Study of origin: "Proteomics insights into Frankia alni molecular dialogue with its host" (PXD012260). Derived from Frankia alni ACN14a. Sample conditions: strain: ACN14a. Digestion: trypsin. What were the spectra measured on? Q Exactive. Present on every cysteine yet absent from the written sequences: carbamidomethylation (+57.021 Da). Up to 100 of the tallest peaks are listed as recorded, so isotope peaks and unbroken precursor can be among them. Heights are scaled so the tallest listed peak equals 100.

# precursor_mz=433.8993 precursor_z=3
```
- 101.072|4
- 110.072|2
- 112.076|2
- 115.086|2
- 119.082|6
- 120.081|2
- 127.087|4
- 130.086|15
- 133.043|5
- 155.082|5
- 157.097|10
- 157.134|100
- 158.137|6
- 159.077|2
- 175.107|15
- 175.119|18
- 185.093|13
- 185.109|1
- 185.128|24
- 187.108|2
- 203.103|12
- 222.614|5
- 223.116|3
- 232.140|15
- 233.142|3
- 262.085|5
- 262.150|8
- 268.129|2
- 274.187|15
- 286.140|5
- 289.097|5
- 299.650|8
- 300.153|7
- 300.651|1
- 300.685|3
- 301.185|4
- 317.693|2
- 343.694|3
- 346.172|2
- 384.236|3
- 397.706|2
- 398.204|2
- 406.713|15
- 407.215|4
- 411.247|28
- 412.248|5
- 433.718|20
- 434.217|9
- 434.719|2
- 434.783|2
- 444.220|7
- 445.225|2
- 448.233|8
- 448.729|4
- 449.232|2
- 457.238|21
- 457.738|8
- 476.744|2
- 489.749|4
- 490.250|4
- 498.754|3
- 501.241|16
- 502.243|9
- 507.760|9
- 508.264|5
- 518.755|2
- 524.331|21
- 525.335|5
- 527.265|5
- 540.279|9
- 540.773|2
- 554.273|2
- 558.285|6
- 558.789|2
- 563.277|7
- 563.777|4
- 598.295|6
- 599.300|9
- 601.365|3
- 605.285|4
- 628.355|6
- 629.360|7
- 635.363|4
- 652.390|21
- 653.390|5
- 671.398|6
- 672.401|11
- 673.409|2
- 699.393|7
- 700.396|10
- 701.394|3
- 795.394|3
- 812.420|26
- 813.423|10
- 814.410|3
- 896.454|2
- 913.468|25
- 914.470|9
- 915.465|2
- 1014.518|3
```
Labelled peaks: 175.12 (y1 +R); 274.19 (y2 +V); 411.25 (y3 +H); 524.33 (y4 +L); 652.39 (y5 +Q); 812.42 (y6 +C); 406.71 (y6^2+); 913.47 (y7 +T); 457.24 (y7^2+); 1014.52 (y8 +T); 507.76 (y8^2+); 558.29 (y9^2+ +T); 185.13 (b2 +AL); 635.36 (y5-17); 795.39 (y6-17); 398.20 (y6-17^2+); 448.23 (y7-18^2+); 448.73 (y7-17^2+); 498.75 (y8-18^2+); 157.13 (a2); 175.11 (TT-28 internal); 185.09 (TT-18 internal); 203.10 (TT internal); 262.09 (TC internal); 289.10 (CQ internal); 101.07 (Q immonium); 110.07 (H immonium); 133.04 (C(cam) immonium); 158.14 (a2 13C); 407.22 (y6^2+ 13C); 412.25 (y3 13C); 449.23 (y7-17^2+ 13C); 457.74 (y7^2+ 13C); 508.26 (y8^2+ 13C); 525.34 (y4 13C); 558.79 (y9^2+ 13C); 653.39 (y5 13C); 813.42 (y6 13C); 914.47 (y7 13C); 915.47 (y7 13C2)
Candidate sequences: {"ALTTTCQLHVR": "99%"}
Monoisotopic mass: 1298.6765 Da; Error: -0.3 ppm; Share of listed intensity explained: 61%; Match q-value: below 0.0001; Species: Frankia alni; Observed mass: 1298.676 Da; Order taken from the database: A1-L2
Further peaks fit a co-eluting peptide: AGVRPFAPGPDGR (3+, m/z 432.90): 232.14 (y2); 384.24 (b4); 444.22 (y4); 501.24 (y5); 598.30 (y6); 628.36 (b6); 699.39 (b7)